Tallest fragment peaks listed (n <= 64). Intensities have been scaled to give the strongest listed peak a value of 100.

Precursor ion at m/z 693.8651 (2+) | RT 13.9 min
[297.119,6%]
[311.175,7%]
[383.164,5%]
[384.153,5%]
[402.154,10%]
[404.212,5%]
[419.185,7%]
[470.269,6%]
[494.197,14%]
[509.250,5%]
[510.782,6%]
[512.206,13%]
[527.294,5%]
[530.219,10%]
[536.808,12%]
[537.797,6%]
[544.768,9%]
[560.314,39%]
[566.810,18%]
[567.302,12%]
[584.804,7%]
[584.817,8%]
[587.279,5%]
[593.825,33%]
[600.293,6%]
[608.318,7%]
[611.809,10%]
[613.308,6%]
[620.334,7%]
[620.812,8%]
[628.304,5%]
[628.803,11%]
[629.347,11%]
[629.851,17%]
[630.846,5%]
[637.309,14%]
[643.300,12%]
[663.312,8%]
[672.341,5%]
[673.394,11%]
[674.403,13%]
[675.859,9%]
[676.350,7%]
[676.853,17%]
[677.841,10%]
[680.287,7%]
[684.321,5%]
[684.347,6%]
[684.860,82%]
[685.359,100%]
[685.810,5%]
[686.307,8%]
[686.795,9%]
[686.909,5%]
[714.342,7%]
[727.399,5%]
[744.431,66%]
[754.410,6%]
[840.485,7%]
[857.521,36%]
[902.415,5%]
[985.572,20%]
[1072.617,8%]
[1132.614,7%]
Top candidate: EANSQLAIRQEK - almost certain, 99%
PTMs: none
Chemical formula: C57H99N19O21
Precursor mass error: -7.7 ppm
Share of listed intensity explained: 66%
Bond coverage: 10 of 11
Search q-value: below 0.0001
Residues whose order the peaks leave open: Q10-E11
Peaks accounted for: parent-NH3(2+) (685.359); parent-H2O(2+) (684.860); y6 (744.431); y4 (560.314); y7 (857.521); y10(2+) (593.825); y8 (985.572); y11(2+) isotope (629.851); b5-H2O (512.206); b6 (643.300); y9(2+) (536.808); y11(2+) (629.347); y5 (673.394); b5 (530.219); b4 (402.154); b11-H2O(2+) (611.809); y10-H2O(2+) (584.817); y9 (1072.617); b11(2+) (620.812); b7 (714.342); y11-H2O(2+) (620.334); y7-NH3 (840.485); b3-H2O (297.119); y6-NH3 (727.399); b4-H2O (384.153); y3 (404.212); internal IRQE (527.294)

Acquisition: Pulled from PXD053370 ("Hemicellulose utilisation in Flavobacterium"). The material is from Flavobacterium sp. F52. The sample: material: whole cells; medium: minimal A medium with glucose. The digest was prepared with trypsin. Instrument | Orbitrap Fusion.